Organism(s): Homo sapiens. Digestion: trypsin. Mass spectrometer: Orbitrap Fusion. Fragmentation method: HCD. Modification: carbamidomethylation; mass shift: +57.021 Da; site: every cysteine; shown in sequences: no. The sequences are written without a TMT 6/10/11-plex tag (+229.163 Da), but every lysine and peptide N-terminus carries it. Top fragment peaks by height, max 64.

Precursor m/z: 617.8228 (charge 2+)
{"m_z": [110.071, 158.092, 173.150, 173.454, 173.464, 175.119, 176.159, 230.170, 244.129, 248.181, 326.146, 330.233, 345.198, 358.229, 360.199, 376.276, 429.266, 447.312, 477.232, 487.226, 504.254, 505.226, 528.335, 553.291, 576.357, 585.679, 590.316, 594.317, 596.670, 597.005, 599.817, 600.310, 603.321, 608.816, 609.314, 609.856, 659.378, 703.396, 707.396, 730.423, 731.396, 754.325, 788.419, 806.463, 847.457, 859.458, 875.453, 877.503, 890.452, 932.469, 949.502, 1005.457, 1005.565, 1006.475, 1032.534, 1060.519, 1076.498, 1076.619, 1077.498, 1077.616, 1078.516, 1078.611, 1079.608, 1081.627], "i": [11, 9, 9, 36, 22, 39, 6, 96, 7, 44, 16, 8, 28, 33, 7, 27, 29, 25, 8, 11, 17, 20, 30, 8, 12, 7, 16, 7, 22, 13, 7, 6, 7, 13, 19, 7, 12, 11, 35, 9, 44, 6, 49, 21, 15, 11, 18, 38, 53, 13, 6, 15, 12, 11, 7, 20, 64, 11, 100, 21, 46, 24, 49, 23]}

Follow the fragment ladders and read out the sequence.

The 2+ precursor at m/z 617.8228 corresponds to a neutral mass of 1233.631 Da.

y ions in order from the C-terminus, measured from water plus a proton (19.018):
y1 175.119: +156.101 = R
y3 360.199: +185.080 = a mass that would fit A + N, or G + Q
y5 504.254: +144.055 = a mass that would fit G + S
y7 730.423: +226.169 = a gap consistent with L/I + L/I
y8 890.452: +160.029 = C(+57.02)
Going from the last y ion to the whole peptide (MH+): 344.19 = D with the terminal +229.16

b ladder as read from the N-terminus, with a proton (1.007) as the base:
b1 345.198: +344.191 = D with the terminal +229.16
b2 505.226: +160.028 = C(+57.02)
b4 731.396: +226.170 = a gap consistent with L/I + L/I
b5 788.419: +57.023 = G
b6 875.453: +87.034 = S
b7 932.469: +57.016 = G
b8 1060.519: +128.050 = Q
Last b ion to whole peptide (MH+, less water): 156.11 = R

Together the steps give DC[226.170 Da]GSGQR, with each open stretch written as its mass.

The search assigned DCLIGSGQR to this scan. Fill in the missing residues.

226.170: LI, 226.168 by calculation
Calculated mass 1233.634 Da; observed 1233.631 Da.

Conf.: 99%
Annotated peaks:
175.12 → y1
360.20 → y3
504.25 → y5
730.42 → y7
890.45 → y8
345.20 → b1
505.23 → b2
731.40 → b4
788.42 → b5
875.45 → b6
932.47 → b7
1060.52 → b8
158.09 → y1-NH3
600.31 → b3-H2O
477.23 → a2
590.32 → a3
847.46 → a6
1032.53 → a8
608.82 → prec-H2O²⁺
609.31 → prec-NH3²⁺
230.17 → whole tag